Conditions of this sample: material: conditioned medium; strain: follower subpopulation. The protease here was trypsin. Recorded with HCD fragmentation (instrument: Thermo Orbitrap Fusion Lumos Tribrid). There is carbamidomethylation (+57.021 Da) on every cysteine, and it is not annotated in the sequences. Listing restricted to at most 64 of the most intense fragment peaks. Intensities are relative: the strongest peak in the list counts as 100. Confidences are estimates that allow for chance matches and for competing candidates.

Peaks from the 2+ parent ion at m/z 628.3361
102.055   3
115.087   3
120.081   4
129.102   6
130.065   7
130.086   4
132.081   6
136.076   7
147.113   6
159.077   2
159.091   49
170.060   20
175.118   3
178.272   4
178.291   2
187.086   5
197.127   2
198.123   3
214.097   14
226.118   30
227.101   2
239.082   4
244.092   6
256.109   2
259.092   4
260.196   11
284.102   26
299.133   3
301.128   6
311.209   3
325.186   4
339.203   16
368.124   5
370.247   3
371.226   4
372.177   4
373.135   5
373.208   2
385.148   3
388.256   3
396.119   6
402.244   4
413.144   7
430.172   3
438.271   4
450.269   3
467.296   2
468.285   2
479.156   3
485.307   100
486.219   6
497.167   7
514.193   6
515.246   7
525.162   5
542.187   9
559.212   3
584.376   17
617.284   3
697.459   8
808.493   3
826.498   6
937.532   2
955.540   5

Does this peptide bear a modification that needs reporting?
No, there is none to report.

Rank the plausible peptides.
- WNEEIVPQIK (99%)

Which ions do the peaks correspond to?
102.06 Imm-E | 129.10 y(1)-H2O+ | 130.09 y(1)-NH3+ | 147.11 y(1)+ | 159.09 Imm-W | 197.13 internal-VP | 198.12 internal-PQ-CO | 226.12 internal-PQ | 244.09 internal-NE | 259.09 internal-EE | 260.20 y(2)+ | 284.10 b(2)-NH3+ | 301.13 b(2)+ | 325.19 internal-VPQ | 339.20 internal-PQI | 370.25 y(3)-H2O+ | 371.23 y(3)-NH3+ | 372.18 internal-EEI | 373.14 internal-NEE | 388.26 y(3)+ | 413.14 b(3)-NH3+ | 430.17 b(3)+ | 438.27 internal-IVPQ | 467.30 y(4)-H2O+ | 468.29 y(4)-NH3+ | 485.31 y(4)+ | 486.22 internal-NEEI | 542.19 b(4)-NH3+ | 559.21 b(4)+ | 584.38 y(5)+ | 697.46 y(6)+ | 808.49 y(7)-H2O+ | 826.50 y(7)+ | 937.53 y(8)-H2O+ | 955.54 y(8)+

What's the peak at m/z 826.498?
Ion: y(7)+. m/z: 826.498. Corresponds to the last 7 residues (EIVPQIK), charge 1+.